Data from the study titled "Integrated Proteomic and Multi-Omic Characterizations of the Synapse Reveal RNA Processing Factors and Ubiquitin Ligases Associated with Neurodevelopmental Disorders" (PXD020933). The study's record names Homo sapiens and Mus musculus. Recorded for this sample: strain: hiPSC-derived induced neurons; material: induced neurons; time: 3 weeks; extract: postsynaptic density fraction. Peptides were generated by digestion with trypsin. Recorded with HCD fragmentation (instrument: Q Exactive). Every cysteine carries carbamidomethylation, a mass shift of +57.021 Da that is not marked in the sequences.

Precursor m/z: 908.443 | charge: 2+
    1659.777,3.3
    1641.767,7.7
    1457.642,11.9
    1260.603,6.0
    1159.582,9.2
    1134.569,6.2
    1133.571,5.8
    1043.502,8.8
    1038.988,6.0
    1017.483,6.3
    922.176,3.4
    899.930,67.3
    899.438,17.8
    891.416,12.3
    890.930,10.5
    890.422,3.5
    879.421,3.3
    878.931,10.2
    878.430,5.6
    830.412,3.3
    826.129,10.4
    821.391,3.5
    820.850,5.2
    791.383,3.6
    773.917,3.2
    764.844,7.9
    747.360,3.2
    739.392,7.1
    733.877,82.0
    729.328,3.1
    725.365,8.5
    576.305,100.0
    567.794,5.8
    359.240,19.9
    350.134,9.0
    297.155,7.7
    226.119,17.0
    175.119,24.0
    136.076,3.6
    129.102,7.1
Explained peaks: imm(Y) (136.076) | y1 (175.119) | b3 (350.134) | y3 (359.240) | y10-NH3(2+) (567.794) | y10(2+) (576.305) | y13-NH3(2+) (725.365) | b13(2+) (729.328) | y13(2+) (733.877) | y6 (739.392) | b14(2+) (764.844) | y14(2+) (791.383) | b15(2+) (821.391) | parent-H2O(2+) (899.438) | parent-NH3(2+) (899.930) | y10-NH3 (1134.569) | b13 (1457.642) | b15 (1641.767)
Best hit: YADLSDAANRNHEALR (90%)
Modifications: none
Chemical formula: C75H118N26O27
Explained intensity: 72%
Measured neutral mass: 1814.871 Da
Order not fixed by the main ion series: Y1-A2, L4-D6, A7-R10, N11-E13